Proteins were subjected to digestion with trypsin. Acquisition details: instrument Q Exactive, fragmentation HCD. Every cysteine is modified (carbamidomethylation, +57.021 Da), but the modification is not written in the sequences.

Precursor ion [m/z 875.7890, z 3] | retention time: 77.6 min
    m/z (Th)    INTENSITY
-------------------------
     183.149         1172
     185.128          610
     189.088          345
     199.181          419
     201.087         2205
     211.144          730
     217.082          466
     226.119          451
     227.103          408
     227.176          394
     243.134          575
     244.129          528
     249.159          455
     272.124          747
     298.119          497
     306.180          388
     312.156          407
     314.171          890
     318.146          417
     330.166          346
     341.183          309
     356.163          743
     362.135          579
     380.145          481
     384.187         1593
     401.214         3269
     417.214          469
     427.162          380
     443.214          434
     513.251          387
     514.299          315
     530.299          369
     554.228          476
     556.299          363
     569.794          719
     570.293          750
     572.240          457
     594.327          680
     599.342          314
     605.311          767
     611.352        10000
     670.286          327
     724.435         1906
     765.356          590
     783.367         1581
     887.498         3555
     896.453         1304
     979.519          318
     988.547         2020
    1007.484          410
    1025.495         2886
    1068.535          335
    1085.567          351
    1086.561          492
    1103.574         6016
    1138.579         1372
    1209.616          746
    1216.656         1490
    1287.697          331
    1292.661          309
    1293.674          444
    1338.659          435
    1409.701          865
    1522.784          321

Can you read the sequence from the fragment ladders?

The uncharged mass of the precursor at m/z 875.7890 (3+) is 2624.345 Da.

y ladder from the C-terminus, baseline water + proton = 19.018:
y 401.214: +382.196 = an unresolved gap
y 514.299: +113.085 = L/I
y 611.352: +97.053 = P
y 724.435: +113.083 = L/I
y 887.498: +163.063 = Y
y 988.547: +101.049 = T
y 1103.574: +115.027 = D
y 1216.656: +113.082 = L/I
y 1287.697: +71.041 = A
Remaining mass between the last y ion and MH+: 1337.66 = an unresolved gap

b ladder (N-terminus first), start = proton (1.007):
b 298.119: +297.112 = an unresolved gap
b 427.162: +129.043 = E
b 670.286: +243.124 = a gap (could be D + K, or R + S, in either order)
b 783.367: +113.081 = L/I
b 896.453: +113.086 = L/I
b 1025.495: +129.042 = E
b 1138.579: +113.084 = L/I
b 1209.616: +71.037 = A
b 1338.659: +129.043 = E
b 1409.701: +71.042 = A
b 1522.784: +113.083 = L/I

So far the sequence reads [297.112]E[243.124]LLELAEALDTYLPL[382.196], with masses in place of the unread parts. Leu and Ile weigh the same, so both are written L.

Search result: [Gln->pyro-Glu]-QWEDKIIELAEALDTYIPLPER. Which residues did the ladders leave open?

297.112 = [Gln->pyro-Glu]-QW (calculated 297.111)
243.124 = DK (calculated 243.122)
382.196 = PER (calculated 382.196)
Whole peptide: calculated 2624.337 Da, measured 2624.345.

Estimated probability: 99%
Peak identities: internal-IP-CO 183.149; internal-LA 185.128; internal-DT-CO 189.088; internal-II-CO 199.181; internal-AE 201.087; internal-IP 211.144; internal-DT 217.082; internal-PE 227.103; internal-II 227.176; internal-IE 243.134; internal-DK 244.129; internal-AEA 272.124; b2+ 298.119; y5++ 306.180; internal-LDT-H2O 312.156; internal-ELA 314.171; internal-LDT 330.166; internal-DTY-H2O 362.135; internal-DTY 380.145; y3-NH3+ 384.187; y3+ 401.214; b3+ 427.162; internal-ELAE 443.214; b8++ 513.251; y4+ 514.299; b9++ 569.794; b9++ iso1 570.293; y5-NH3+ 594.327; b10++ 605.311; y5+ 611.352; b5+ 670.286; y6+ 724.435; b6-H2O+ 765.356; b6+ 783.367; y7+ 887.498; b7+ 896.453; y8+ 988.547; b8-H2O+ 1007.484; b8+ 1025.495; y9-H2O+ 1085.567; y9+ 1103.574; b9+ 1138.579; b10+ 1209.616; y10+ 1216.656; y11+ 1287.697; b11+ 1338.659; b12+ 1409.701; b13+ 1522.784